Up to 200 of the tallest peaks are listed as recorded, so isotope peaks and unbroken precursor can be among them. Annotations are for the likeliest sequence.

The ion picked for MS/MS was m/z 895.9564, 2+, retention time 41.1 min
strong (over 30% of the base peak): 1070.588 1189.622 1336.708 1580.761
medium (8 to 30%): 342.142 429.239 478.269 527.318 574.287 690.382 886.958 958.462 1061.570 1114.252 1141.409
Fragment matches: 478.27 -> y4, 886.96 -> precursor-18^2+, 958.46 -> b9, 1061.57 -> y9, 1189.62 -> y11, 1336.71 -> y12, 1580.76 -> y14
Proposed peptide: LPDEFGAEVNQLMSIK
Certainty: strong, 90%
Other contenders: n/a
PTMs: none
Calculated mass: 1789.8920 Da
Precursor error: +3.5 ppm
Bonds covered: 6 of 15
Precursor neutral mass: 1789.898 Da
Order not fixed by the main ion series: L1-P2, D3-E4, G6-A7, E8-V9, N10-L12, M13-K16

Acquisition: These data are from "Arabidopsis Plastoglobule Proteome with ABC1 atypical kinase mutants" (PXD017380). Species of origin: Arabidopsis thaliana. Sample details: strain: Col-0; time: 2.5 weeks growth; medium: soil, 16 hour photoperiod. Protease for the digest: trypsin. Instrument of acquisition: Q Exactive.